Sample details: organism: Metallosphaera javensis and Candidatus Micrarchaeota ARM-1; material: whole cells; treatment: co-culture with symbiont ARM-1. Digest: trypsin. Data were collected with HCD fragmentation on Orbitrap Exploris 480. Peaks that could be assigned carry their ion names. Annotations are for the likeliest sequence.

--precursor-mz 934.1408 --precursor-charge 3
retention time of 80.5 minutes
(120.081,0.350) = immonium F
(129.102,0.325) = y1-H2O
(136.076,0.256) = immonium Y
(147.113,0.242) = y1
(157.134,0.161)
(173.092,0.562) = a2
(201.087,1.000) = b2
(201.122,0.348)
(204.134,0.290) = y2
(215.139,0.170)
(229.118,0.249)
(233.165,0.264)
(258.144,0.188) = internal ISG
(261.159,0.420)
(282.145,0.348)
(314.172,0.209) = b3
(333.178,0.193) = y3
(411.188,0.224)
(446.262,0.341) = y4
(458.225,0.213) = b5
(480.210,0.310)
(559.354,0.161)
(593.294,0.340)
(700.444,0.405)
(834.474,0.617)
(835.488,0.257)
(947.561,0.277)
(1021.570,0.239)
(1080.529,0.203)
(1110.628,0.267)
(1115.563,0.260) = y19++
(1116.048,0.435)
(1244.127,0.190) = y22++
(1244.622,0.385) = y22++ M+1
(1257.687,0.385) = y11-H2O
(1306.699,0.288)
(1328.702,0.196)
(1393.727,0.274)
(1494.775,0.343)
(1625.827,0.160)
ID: AEISGIAEEYLDSFDKITQMILEGK
Probability correct: 90%
Alternative assignments: none
Modified residues: none | Elemental formula: C124H198N28O43S | Calculated monoisotopic mass: 2799.3888 Da | Precursor error: +4.2 ppm | Observed mass: 2799.401 Da | Order taken from the database: A1-E2, S4-G5, A7-I21